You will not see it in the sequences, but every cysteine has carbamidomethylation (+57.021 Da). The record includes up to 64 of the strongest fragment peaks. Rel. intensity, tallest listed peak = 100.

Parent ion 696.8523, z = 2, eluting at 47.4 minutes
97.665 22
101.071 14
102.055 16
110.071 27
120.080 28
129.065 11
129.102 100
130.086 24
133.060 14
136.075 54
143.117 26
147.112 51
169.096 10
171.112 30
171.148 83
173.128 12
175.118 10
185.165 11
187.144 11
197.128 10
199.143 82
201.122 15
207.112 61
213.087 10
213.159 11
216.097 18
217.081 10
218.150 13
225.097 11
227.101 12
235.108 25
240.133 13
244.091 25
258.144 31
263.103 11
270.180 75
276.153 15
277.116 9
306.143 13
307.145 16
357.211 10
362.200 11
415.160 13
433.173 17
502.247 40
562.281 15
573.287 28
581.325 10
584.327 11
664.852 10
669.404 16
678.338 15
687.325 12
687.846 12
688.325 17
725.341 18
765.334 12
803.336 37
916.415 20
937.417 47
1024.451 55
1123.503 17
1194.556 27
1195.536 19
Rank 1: no reliable match

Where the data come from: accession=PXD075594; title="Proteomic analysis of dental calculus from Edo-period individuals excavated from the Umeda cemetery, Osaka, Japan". Calculus (<10 mg) decalcified with EDTA (Tryps-IN protocol); EDTA supernatant and washed pellet fractions digested with trypsin and Lys-C, C18 StageTip cleanup; LC-MS/MS on Orbitrap Q Exactive Plus. Conditions of this sample: organism: Homo sapiens; material: dental calculus (archaeological). Proteolysis: trypsin. Instrument and fragmentation method: Q Exactive Plus, HCD.